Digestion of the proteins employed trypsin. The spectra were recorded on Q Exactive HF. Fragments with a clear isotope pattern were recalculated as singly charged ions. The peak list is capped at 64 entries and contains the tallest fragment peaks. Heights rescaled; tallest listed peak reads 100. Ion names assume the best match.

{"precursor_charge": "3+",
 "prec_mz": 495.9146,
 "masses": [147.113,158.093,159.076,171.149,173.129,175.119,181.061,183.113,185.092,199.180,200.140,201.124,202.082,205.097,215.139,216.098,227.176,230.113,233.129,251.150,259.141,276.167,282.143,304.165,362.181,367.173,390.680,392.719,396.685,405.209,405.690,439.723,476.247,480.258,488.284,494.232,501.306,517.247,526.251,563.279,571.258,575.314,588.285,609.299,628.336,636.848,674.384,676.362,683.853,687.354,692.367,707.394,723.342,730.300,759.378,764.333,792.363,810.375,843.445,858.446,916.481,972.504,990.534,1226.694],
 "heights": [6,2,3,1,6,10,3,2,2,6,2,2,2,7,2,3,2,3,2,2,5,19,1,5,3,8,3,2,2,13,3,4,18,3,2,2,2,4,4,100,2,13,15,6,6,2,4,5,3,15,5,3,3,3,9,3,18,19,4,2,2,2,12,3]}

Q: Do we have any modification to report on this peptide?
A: None to report.

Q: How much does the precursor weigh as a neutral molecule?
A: From (m/z − 1.00728) × 3 we get 1484.722 Da.

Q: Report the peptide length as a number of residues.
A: It contains 13 residues.

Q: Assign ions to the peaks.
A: y1+ +R = 175.12; y2+ +T = 276.17; y3+ +E = 405.21; y4+ +A = 476.25; y5+ +S = 563.28; y5++ = 282.14; y6+ +L = 676.36; b2+ +TQ = 230.11; b3+ +H = 367.17; b4+ +L = 480.26; b5+ +E = 609.30; b6+ +N = 723.34; b7+ +S = 810.38; b7++ = 405.69; y1-NH3+ = 158.09; y2-NH3+ = 259.14; b7-H2O+ = 792.36; b7-H2O++ = 396.69; int(SA) = 159.08; int(SL-CO) = 173.13; int(SL-H2O) = 183.11; int(SL) = 201.12; int(NS) = 202.08; int(HL) = 251.15; int(HLEN) = 494.23

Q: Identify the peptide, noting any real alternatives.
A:
- TQHLENSLSAETR [99%]

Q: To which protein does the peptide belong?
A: Macoilin (Maco1, Q7TQE6), residues 565 to 577.